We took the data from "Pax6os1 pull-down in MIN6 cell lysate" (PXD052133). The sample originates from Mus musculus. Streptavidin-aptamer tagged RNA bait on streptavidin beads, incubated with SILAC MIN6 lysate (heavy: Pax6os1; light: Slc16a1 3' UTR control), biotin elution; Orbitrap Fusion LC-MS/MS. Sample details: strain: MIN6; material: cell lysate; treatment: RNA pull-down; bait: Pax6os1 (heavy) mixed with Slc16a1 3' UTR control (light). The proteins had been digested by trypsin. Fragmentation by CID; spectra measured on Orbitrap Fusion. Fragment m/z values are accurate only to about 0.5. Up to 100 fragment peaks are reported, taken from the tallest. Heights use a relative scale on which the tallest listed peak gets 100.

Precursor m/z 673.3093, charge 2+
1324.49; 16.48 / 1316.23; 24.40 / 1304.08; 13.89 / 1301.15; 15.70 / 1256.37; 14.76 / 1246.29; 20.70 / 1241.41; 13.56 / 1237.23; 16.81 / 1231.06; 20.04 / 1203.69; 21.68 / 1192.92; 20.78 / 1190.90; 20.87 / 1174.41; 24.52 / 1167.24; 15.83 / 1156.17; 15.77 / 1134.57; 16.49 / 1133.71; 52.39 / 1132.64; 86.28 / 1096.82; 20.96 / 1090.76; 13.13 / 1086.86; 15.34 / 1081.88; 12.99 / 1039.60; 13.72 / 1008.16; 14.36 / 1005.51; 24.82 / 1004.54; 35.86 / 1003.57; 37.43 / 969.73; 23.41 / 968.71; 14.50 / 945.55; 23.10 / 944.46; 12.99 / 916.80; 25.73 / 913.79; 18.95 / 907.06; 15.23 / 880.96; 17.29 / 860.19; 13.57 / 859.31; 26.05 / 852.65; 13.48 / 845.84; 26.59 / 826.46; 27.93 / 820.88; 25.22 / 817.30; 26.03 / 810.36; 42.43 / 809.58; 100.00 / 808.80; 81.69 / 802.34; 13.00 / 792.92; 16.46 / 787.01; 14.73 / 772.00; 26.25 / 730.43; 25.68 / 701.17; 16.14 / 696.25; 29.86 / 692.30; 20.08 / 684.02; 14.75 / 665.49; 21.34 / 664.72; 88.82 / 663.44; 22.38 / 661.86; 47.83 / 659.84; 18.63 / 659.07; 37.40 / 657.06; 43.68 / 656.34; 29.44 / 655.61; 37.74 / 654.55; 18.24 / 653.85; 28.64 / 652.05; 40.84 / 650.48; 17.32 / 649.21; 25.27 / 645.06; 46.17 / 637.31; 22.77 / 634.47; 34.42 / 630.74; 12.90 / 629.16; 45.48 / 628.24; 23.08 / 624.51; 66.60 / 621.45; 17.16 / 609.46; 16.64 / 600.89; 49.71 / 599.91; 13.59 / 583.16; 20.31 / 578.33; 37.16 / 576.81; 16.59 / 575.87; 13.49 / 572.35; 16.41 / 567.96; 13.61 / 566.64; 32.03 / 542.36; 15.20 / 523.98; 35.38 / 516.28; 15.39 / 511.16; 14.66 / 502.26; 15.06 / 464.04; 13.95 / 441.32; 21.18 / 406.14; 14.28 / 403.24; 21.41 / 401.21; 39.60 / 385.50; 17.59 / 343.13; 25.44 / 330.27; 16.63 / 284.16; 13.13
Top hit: NVESGEDELTSR[Label:13C(6)15N(4)]
Confidence in the match: 0.45
Also possible: none close
Precursor neutral mass: 1344.604 Da
Explained peaks: 730.43 is y6 | 859.31 is y7 | 1003.57 is y9 | 502.26 is y9 2+ | 1132.64 is y10 | 566.64 is y10 2+ | 343.13 is b3 | 664.72 is p-H2O 2+ | 1133.71 is y10 isotope